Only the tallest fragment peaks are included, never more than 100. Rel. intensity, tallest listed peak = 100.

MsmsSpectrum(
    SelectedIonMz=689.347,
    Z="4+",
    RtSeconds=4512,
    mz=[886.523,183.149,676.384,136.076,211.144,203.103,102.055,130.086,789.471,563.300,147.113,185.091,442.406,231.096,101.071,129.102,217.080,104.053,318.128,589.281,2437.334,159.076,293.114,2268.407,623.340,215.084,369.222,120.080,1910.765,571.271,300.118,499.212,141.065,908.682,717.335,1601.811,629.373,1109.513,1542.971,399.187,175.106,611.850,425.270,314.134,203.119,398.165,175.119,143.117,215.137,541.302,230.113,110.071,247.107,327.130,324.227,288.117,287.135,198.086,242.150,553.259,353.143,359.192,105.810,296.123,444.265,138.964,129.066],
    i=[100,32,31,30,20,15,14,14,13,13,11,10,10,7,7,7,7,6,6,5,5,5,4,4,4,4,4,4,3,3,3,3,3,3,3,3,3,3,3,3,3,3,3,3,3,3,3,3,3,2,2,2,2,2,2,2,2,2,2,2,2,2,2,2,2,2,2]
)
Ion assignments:
* 147.113 = y1+
* 563.300 = y5+
* 676.384 = y6+
* 789.471 = y7+
* 886.523 = y8+
* 203.103 = b2+
* 589.281 = b6+
* 717.335 = b7+
* 129.102 = y1-H2O+
* 130.086 = y1-NH3+
* 185.091 = b2-H2O+
* 314.134 = b3-H2O+
* 571.271 = b6-H2O+
* 175.106 = a2+
* 129.066 = GA internal
* 141.065 = GT-H2O internal
* 159.076 = GT internal
* 183.149 = IP-CO internal
* 211.144 = IP internal
* 215.137 = IT internal
* 217.080 = ES internal
* 230.113 = TGA internal
* 231.096 = TE internal
* 242.150 = LQ internal
* 287.135 = GTGA internal
* 288.117 = TEG internal
* 293.114 = YE internal
* 300.118 = TES-H2O internal
* 318.128 = TES internal
* 324.227 = IPL internal
* 101.071 = imm Q
* 102.055 = imm E
* 104.053 = imm M
* 136.076 = imm Y
Matches:
* TTESGLQYEVMTEGTGAIPLITDTVK, 90%
Formula: C119H196N28O44S | Theoretical neutral mass: 2753.3681 Da | Explained intensity: 80% | Bond coverage: 8 of 25 | Protein match: Peptidyl-prolyl cis-trans isomerase (HMPREF9195_00806, A0AA87TFA8) | Protein positions: 138-163 | Observed mass: 2753.359 Da

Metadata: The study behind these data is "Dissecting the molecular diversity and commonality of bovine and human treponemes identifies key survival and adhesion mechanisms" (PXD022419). Peptides were produced with trypsin as the protease. Acquired on Q Exactive.